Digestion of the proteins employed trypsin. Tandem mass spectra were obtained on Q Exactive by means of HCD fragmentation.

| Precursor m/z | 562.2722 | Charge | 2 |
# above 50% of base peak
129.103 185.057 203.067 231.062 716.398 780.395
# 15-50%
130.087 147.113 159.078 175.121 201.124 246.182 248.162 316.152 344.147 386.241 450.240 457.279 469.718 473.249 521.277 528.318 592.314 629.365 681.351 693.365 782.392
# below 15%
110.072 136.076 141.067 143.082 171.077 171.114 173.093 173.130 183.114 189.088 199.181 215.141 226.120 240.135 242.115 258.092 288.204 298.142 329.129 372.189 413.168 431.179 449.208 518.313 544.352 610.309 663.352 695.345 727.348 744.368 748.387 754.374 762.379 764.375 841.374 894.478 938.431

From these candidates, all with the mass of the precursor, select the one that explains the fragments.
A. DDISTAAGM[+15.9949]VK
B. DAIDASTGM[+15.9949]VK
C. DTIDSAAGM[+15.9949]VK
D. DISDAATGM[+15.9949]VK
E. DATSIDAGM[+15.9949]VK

Answer: A
A count of matched b and y ions gives 10 for A, 3 for B, 5 for C, 6 for D and 4 for E.

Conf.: very strong
What each peak is: {"129.103": "y1-H2O", "130.087": "y1-NH3", "147.113": "y1", "203.067": "a2", "231.062": "b2", "246.182": "y2", "316.152": "a3", "344.147": "b3", "386.241": "y4-CH4SO", "413.168": "b4-H2O", "431.179": "b4", "450.240": "y4", "457.279": "y5-CH4SO", "521.277": "y5", "528.318": "y6-CH4SO", "592.314": "y6", "629.365": "y7-CH4SO", "693.365": "y7", "716.398": "y8-CH4SO", "762.379": "y8-H2O", "780.395": "y8"}